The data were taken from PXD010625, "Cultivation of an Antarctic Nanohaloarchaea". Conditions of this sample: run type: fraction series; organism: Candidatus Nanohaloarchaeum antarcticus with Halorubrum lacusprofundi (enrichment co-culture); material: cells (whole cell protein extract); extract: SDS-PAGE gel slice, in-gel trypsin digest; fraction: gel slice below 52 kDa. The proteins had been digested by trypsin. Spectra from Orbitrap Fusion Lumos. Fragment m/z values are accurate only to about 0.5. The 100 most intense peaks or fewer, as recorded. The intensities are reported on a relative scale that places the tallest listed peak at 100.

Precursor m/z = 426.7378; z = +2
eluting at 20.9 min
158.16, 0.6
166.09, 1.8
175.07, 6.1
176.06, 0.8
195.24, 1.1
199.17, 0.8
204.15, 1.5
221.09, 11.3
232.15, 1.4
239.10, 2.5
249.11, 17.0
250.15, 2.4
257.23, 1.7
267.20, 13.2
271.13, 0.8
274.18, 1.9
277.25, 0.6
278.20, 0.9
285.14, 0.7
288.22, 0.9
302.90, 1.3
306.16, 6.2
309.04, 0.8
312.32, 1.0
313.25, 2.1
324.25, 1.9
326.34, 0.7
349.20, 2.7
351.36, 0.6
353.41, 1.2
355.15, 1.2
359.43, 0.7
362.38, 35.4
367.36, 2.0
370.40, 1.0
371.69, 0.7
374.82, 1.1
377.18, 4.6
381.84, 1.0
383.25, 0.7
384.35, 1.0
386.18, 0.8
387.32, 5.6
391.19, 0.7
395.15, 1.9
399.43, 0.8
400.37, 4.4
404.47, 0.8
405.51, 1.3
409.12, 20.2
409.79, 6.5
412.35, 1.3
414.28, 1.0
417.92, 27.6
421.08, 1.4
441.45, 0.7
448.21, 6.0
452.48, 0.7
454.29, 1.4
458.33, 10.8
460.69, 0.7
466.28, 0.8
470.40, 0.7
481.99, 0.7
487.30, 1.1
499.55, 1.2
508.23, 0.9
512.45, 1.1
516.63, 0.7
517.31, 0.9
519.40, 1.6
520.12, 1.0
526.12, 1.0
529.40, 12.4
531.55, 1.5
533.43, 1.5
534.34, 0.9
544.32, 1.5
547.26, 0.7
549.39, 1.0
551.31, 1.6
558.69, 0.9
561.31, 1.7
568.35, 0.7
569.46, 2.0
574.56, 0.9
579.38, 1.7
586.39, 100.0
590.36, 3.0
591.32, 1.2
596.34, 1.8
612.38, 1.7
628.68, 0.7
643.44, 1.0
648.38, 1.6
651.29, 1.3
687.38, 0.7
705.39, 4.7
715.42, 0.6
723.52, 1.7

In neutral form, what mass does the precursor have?
Neutral mass = 2 × (m/z − 1.00728) = 851.461 Da.

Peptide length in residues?
It has 8 residues.

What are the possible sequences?
EHGAALVR
Probability: 0.99
Lower-ranked matches: none found

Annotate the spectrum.
586.39 = y6; 362.38 = y7^2+; 417.92 = precursor-H2O^2+; 249.11 = b2-H2O; 267.20 = b2; 529.40 = y5; 458.33 = y4; 306.16 = b3-H2O; 175.07 = y1; 448.21 = b5-H2O; 387.32 = y3; 705.39 = y7-H2O; 377.18 = b4-H2O; 239.10 = a2; 569.46 = y6-NH3

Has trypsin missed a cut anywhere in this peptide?
It has none.

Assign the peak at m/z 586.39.
The signal at m/z 586.39 corresponds to y6, namely the last 6 residues (GAALVR), charge 1+.